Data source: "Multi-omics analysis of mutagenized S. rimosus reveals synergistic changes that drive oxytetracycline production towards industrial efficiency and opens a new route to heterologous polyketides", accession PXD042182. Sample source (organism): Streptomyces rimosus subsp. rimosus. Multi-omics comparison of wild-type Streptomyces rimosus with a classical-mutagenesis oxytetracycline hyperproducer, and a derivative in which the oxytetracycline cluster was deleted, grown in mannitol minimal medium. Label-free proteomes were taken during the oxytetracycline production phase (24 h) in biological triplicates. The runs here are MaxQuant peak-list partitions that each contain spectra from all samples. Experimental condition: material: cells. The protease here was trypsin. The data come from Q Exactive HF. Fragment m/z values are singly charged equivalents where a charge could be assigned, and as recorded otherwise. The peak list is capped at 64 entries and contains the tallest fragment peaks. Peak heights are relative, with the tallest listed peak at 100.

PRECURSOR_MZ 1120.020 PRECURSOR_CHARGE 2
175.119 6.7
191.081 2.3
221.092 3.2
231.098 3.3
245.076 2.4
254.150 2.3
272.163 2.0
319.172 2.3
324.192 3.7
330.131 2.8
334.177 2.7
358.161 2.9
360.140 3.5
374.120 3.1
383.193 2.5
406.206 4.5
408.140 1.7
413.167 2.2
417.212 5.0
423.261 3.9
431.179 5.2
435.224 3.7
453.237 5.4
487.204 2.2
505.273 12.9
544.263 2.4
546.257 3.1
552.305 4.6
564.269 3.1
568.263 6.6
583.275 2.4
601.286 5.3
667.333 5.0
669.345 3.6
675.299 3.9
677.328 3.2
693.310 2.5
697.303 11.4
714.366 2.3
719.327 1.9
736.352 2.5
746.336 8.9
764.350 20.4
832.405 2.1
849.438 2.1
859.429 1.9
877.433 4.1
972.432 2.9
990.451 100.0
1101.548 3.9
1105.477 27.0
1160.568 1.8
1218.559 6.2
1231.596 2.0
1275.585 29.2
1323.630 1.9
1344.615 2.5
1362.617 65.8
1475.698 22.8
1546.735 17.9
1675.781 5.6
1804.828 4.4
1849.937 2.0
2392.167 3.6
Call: YGLTEEAISGIDPESGDVSGSR
Match confidence: 99%
Modified residues: none; Theoretical neutral mass: 2238.0288 Da; Share of listed intensity explained: 82%; Backbone bonds with an ion: 17 of 21; Source protein: High-affinity zinc uptake system binding-protein ZnuA (znuA, A0ABY3Z6J1); Protein's organism: Streptomyces rimosus; Observed mass: 2238.025 Da
Fragment matches:
  175.119 y1 +R
  319.172 y3 +GS
  406.206 y4 +S
  505.273 y5 +V
  677.328 y7 +GD
  990.451 y10 +PES
  1105.477 y11 +D
  1218.559 y12 +I
  1275.585 y13 +G
  1362.617 y14 +S
  1546.735 y16 +AI
  1675.781 y17 +E
  1804.828 y18 +E
  221.092 b2 +YG
  334.177 b3 +L
  435.224 b4 +T
  564.269 b5 +E
  693.310 b6 +E
  764.350 b7 +A
  877.433 b8 +I
  1475.698 b14
  972.432 y10-H2O
  1344.615 y14-H2O
  417.212 b4-H2O
  546.257 b5-H2O
  675.299 b6-H2O
  746.336 b7-H2O
  859.429 b8-H2O
  1231.596 b12-H2O
  736.352 a7
  849.438 a8
  231.098 int. TE
  254.150 int. GLT-H2O
  272.163 int. GLT
  330.131 int. EEA
  360.140 int. TEE
  383.193 int. GIDP
  431.179 int. TEEA